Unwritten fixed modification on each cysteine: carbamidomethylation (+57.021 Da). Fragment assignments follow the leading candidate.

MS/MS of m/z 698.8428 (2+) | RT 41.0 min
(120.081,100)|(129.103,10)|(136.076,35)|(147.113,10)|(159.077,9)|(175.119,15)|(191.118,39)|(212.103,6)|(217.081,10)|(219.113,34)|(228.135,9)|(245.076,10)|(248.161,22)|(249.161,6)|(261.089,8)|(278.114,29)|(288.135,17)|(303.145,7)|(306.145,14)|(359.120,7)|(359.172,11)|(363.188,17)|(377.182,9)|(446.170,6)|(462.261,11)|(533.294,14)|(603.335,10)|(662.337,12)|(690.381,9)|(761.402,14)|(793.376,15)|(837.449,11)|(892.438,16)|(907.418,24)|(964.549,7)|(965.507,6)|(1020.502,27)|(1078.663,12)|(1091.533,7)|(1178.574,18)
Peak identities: 147.11 is y1 +K; 248.16 is y2 +T; 363.19 is y3 +D; 462.26 is y4 +V; 533.29 is y5 +A; 662.34 is y6 +E; 793.38 is y7 +M; 907.42 is y8 +N; 1020.50 is y9 +L; 1091.53 is y10 +A; 1178.57 is y11 +S; 219.11 is b2 +FA; 306.15 is b3 +S; 377.18 is b4 +A; 129.10 is y1-H2O; 288.14 is b3-H2O; 359.17 is b4-H2O; 191.12 is a2; 159.08 is int. AS; 217.08 is int. DT; 228.14 is int. LN; 261.09 is int. ME; 446.17 is int. NMEA; 120.08 is imm F
Match: FASALNMEAVDTK
Certainty: 0.99
Monoisotopic mass: 1395.6704 Da | Intensity explained: 69% | Order taken from the database: F1-A2

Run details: Protease: trypsin. Fragmentation | HCD.